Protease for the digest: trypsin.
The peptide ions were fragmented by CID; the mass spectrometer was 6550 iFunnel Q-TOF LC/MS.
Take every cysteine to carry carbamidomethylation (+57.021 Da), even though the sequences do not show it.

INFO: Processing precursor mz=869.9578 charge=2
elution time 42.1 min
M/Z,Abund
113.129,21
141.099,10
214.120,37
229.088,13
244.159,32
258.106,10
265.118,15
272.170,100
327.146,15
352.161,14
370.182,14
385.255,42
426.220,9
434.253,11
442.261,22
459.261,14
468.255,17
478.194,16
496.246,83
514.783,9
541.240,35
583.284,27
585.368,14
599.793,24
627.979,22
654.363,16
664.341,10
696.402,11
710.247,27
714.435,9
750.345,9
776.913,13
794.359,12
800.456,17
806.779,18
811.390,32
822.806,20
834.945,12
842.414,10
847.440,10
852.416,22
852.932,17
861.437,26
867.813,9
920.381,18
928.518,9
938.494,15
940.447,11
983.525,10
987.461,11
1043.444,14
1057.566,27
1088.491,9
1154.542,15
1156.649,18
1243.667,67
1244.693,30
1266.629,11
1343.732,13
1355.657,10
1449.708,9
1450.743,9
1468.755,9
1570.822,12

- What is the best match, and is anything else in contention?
  APNNVSVEQSQTVIPR - 99%

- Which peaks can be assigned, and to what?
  {"272.17": "y2", "385.26": "y3", "585.37": "y5", "800.46": "y7", "928.52": "y8", "1057.57": "y9", "1156.65": "y10", "1243.67": "y11", "1570.82": "y14", "496.25": "b5", "583.28": "b6", "811.39": "b8", "1154.54": "b11", "696.40": "y6-NH3", "776.91": "y14-H2O++", "664.34": "b7-H2O", "794.36": "b8-NH3", "1449.71": "b14-H2O", "1450.74": "b14-NH3", "468.26": "a5", "861.44": "precursor-NH3++", "214.12": "internal NV", "258.11": "internal EQ"}

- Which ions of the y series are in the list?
  y2, y3, y5, y7, y8, y9, y10, y11 and y14.

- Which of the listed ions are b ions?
  b5, b6, b8 and b11.